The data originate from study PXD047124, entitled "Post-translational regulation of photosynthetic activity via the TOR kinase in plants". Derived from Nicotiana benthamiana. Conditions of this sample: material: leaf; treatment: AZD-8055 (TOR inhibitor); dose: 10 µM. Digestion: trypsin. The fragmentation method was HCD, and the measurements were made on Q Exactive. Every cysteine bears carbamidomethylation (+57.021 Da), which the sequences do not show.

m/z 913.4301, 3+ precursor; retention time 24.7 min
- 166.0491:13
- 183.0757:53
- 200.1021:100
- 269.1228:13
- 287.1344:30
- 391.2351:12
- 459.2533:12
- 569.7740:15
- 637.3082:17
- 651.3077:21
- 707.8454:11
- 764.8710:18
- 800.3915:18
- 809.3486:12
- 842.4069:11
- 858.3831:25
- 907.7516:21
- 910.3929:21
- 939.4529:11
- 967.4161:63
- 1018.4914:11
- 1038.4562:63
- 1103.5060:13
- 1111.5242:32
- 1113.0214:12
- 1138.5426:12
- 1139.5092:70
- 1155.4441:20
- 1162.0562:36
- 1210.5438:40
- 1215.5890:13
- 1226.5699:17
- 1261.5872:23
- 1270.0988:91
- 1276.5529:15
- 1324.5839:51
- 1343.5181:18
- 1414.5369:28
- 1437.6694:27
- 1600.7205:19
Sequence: none found
Neutral mass: 2737.268 Da